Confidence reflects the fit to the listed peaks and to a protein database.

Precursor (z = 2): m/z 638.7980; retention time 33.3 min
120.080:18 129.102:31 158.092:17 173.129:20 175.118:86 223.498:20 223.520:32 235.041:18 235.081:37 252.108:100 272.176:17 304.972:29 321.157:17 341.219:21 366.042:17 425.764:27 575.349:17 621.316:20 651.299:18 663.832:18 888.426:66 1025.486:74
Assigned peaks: 175.118: y1 +R | 888.426: y7 | 1025.486: y8 +H | 252.108: b2 +HN | 158.092: y1-NH3 | 235.081: b2-NH3 | 120.080: imm F
Best candidate: HNHGAYQFFR
Confidence: 90%
Monoisotopic mass: 1275.5897 Da | Precursor mass error: -6.5 ppm | Share of listed intensity explained: 55% | Cleavages seen: 3 of 9 | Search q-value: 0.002 | Measured neutral mass: 1275.581 Da

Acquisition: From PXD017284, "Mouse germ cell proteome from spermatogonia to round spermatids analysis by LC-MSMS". Organism: Mus musculus. Conditions of this sample: material: male germ cells; fraction: fraction 5. The digest was prepared with trypsin. Mass spectrometer Q Exactive HF, fragmentation HCD.